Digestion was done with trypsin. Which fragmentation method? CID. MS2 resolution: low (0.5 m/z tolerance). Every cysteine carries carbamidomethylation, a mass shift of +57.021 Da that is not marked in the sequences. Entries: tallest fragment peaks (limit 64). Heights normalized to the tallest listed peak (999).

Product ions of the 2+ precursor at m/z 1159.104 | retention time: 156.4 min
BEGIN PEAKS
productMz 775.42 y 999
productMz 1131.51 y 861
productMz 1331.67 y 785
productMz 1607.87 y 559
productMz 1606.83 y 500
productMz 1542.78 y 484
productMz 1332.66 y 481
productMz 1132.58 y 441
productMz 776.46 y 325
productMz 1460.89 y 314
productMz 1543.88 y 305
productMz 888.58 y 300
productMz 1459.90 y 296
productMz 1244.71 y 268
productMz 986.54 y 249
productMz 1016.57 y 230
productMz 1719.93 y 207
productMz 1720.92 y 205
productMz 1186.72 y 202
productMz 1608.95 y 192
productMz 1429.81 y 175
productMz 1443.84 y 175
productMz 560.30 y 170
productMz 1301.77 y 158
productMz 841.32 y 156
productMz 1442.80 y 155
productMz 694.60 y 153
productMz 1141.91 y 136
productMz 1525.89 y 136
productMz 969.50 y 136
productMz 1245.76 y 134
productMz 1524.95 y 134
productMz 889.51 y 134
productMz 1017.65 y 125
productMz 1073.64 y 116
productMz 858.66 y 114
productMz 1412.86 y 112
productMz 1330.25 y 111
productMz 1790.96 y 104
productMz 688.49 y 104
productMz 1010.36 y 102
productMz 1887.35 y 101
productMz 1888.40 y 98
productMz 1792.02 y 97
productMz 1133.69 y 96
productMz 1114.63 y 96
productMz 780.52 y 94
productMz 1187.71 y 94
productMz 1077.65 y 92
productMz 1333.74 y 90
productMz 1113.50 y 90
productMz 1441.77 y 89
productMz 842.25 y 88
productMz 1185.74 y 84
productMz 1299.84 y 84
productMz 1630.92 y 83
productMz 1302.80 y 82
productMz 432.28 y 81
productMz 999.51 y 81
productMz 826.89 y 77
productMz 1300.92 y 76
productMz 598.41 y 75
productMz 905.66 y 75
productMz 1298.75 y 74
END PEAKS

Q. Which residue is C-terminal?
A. Lysine (K).

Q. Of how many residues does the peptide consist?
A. It has 21 residues.

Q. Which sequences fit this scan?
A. ALDLNALFQSIDQISQQDVAK
Match confidence: very high

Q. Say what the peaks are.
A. 432.28 [y4]; 560.30 [y5]; 598.41 [b6]; 688.49 [y6]; 775.42 [y7]; 776.46 [y7 isotope]; 888.58 [y8]; 889.51 [y8 isotope]; 969.50 [b9-NH3]; 986.54 [b9]; 999.51 [y9-NH3]; 1016.57 [y9]; 1017.65 [y9 isotope]; 1073.64 [b10]; 1114.63 [y20-H2O²⁺ or y10-NH3]; 1131.51 [y10]; 1132.58 [y10 isotope]; 1186.72 [b11]; 1187.71 [b11 isotope]; 1244.71 [y11]; 1245.76 [y11 isotope]; 1301.77 [b12]; 1302.80 [b12 isotope]; 1331.67 [y12]; 1332.66 [y12 isotope]; 1429.81 [b13]; 1441.77 [y13-H2O]; 1442.80 [y13-NH3]; 1443.84 [y13-NH3 isotope]; 1459.90 [y13]; 1460.89 [y13 isotope]; 1525.89 [b14-NH3]; 1542.78 [b14]; 1543.88 [b14 isotope]; 1606.83 [y14]; 1607.87 [y14 isotope]; 1719.93 [y15]; 1720.92 [y15 isotope]; 1790.96 [y16]; 1792.02 [y16 isotope]